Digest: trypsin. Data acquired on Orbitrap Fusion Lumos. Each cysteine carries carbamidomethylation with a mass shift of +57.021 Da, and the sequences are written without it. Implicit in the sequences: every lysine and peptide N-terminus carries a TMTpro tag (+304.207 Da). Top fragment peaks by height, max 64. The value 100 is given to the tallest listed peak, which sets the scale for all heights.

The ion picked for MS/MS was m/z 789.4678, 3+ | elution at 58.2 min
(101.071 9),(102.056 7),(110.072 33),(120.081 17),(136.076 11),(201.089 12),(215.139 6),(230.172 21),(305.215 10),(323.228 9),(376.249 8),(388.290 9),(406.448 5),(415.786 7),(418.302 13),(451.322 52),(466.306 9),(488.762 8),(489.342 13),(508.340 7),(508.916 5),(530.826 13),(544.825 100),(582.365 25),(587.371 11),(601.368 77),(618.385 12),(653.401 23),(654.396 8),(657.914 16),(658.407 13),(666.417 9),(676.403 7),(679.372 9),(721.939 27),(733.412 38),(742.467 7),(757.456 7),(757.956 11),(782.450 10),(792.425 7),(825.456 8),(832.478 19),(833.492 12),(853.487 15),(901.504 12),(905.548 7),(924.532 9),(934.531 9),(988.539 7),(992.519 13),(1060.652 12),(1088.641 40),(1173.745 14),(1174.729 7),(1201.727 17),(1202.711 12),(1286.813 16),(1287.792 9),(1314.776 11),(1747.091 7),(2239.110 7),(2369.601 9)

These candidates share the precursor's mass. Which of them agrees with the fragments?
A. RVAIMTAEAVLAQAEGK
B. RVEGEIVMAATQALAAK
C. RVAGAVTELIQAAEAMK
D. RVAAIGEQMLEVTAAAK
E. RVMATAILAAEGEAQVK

Answer: C (RVAGAVTELIQAAEAMK).

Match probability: 0.99
Fragment matches: 101.07: immonium Q, 102.06: immonium E, 201.09: internal-AE, 305.22: cleaved tag, 451.32: y1, 544.83: b8²⁺, 582.37: y2, 601.37: b9²⁺, 653.40: y3, 657.91: b10²⁺, 721.94: b11²⁺, 742.47: b5-NH3, 757.46: b12²⁺, 757.96: b12²⁺ 13C, 782.45: y4, 853.49: y5, 924.53: y6, 1060.65: a8, 1088.64: b8, 1201.73: b9